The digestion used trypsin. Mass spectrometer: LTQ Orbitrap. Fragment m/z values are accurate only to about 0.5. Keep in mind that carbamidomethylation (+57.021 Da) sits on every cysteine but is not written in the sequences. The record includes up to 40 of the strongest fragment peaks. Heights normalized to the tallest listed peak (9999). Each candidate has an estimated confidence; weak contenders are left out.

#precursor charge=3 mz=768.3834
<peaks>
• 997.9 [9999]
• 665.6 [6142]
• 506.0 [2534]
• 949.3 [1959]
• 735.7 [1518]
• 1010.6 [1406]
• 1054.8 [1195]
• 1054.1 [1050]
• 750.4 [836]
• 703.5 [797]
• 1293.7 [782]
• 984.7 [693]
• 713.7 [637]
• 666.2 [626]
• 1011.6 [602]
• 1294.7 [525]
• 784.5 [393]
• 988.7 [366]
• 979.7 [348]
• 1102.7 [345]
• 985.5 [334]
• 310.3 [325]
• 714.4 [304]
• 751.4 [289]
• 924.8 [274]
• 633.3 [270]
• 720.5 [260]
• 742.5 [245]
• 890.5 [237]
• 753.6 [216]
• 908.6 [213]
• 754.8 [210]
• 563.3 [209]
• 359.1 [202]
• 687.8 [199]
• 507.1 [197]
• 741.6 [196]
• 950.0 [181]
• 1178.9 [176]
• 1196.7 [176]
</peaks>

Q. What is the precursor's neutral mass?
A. Neutral mass: 2302.128 Da; formula: (m/z − 1.00728) × 3.

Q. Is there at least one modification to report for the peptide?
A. No, there is none to report.

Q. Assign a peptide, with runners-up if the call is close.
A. VPLPPTDTSAQADPEAPEKPDK (99%)

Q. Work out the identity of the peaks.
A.
m/z 310.3: b3
m/z 506.0: y9++
m/z 563.3: y10++
m/z 665.6: y19+++
m/z 720.5: b7
m/z 735.7: y21+++
m/z 784.5: y7
m/z 890.5: b9-H2O
m/z 908.6: b9
m/z 949.3: y18++
m/z 979.7: b10
m/z 988.7: y19-H2O++
m/z 997.9: y19++
m/z 1010.6: y9
m/z 1011.6: y9 13C
m/z 1054.1: y20++
m/z 1102.7: y21++
m/z 1196.7: y11
m/z 1293.7: b13
m/z 1294.7: b13 13C

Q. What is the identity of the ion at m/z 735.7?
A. That's y21+++ at m/z 735.7, in other words the last 21 residues (PLPPTDTSAQADPEAPEKPDK), charge 3+.

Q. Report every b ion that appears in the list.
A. b3, b7, b9, b10 and b13.

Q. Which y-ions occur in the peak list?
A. y7, y9, y10, y11, y18, y19, y20 and y21.